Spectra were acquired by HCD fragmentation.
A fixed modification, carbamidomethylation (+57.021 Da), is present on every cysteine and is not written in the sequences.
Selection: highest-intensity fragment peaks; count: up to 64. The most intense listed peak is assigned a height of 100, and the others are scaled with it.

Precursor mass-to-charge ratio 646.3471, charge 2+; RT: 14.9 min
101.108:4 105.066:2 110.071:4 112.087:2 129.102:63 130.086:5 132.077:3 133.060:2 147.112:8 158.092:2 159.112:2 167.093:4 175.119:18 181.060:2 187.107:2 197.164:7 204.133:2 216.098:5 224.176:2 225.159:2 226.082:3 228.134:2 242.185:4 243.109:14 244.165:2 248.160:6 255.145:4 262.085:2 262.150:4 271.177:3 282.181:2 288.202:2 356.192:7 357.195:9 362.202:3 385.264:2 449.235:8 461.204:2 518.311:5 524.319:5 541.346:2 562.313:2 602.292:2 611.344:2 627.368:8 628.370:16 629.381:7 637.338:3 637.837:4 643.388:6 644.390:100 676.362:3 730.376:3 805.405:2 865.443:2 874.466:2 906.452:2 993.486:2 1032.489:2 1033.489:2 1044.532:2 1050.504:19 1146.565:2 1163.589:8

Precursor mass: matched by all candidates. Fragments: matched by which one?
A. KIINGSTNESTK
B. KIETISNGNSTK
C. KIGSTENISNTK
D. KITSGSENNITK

Chosen: C (KIGSTENISNTK). Matched ions (b and y): 6 for A, 7 for B, 13 for C and 7 for D.

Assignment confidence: confident, 99%
Fragment matches:
a1+ 101.11
y1-H2O+ 129.10
y1-NH3+ 130.09
y1+ 147.11
b2-H2O+ 224.18
b2-NH3+ 225.16
b2+ 242.19
y2+ 248.16
b3-NH3+ 282.18
y3+ 362.20
y4+ 449.24
precursor-H2O++ 637.34
precursor-NH3++ 637.84
y6+ 676.36
b7+ 730.38
y7+ 805.41
y8+ 906.45
y9+ 993.49
y10-H2O+ 1032.49
y10-H2O+ iso1 1033.49
b10+ 1044.53
y10+ 1050.50
y11-NH3+ 1146.57
y11+ 1163.59